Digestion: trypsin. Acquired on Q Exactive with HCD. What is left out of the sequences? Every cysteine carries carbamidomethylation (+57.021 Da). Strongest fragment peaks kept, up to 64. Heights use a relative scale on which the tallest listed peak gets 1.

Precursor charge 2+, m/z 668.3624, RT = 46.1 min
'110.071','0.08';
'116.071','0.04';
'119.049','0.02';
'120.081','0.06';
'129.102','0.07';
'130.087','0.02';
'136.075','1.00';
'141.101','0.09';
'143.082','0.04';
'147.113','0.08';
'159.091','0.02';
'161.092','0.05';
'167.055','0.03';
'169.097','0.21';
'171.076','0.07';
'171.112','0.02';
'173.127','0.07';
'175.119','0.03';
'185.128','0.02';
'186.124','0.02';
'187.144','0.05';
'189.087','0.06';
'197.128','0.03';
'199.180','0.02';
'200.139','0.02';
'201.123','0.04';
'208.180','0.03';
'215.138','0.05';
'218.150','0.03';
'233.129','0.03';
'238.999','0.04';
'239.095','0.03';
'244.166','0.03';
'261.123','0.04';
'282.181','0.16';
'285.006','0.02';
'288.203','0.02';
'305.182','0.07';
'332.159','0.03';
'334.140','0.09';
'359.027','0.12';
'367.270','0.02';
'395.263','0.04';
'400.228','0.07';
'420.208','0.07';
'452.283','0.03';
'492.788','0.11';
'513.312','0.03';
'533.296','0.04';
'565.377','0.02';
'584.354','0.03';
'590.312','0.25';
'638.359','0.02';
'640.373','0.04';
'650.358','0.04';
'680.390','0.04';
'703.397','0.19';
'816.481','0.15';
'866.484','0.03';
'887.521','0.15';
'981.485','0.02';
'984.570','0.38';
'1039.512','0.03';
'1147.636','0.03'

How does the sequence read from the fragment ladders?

From precursor m/z 668.3624 and charge 2+, the neutral mass comes to 1334.710 Da.

The y series goes from the C-terminus, and its starting value is water plus a proton (19.018):
y1 147.113: +128.095 = K
y2 218.150: +71.037 = A
y3 305.182: +87.032 = S
y4 420.208: +115.026 = D
y5 533.296: +113.088 = L/I
y6 590.312: +57.016 = G
y7 703.397: +113.085 = L/I
y8 816.481: +113.084 = L/I
y9 887.521: +71.040 = A
y10 984.570: +97.049 = P
y11 1147.636: +163.066 = Y
From: last y ion; to: whole peptide (MH+); difference: 188.08 = a gap, perhaps G + M, or S + T

Reading, N- to C-terminus: [gap 188.08]YPALLGLDSAK (unresolved stretches are given as masses). Each L may be isoleucine.

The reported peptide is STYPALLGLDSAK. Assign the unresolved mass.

188.08: ST, 188.080 by calculation
Calculated mass 1334.708 Da; observed 1334.710 Da.

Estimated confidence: 99%
Explained peaks: y1 = 147.113; y2 = 218.150; y3 = 305.182; y4 = 420.208; y5 = 533.296; y6 = 590.312; y7 = 703.397; y8 = 816.481; y9 = 887.521; y10 = 984.570; y10++ = 492.788; y11 = 1147.636; b2 = 189.087; y1-H2O = 129.102; y1-NH3 = 130.087; y2-H2O = 200.139; y2-NH3 = 201.123; y8-NH3++ = 400.228; b2-H2O = 171.076; b3-H2O = 334.140; a2 = 161.092; int(PA-CO) = 141.101; int(PA) = 169.097; int(LG) = 171.112; int(AL) = 185.128; int(YP-CO) = 233.129; int(YP) = 261.123; int(PAL) = 282.181; int(YPA) = 332.159; int(PALL) = 395.263; int(PALLG) = 452.283; immonium Y = 136.075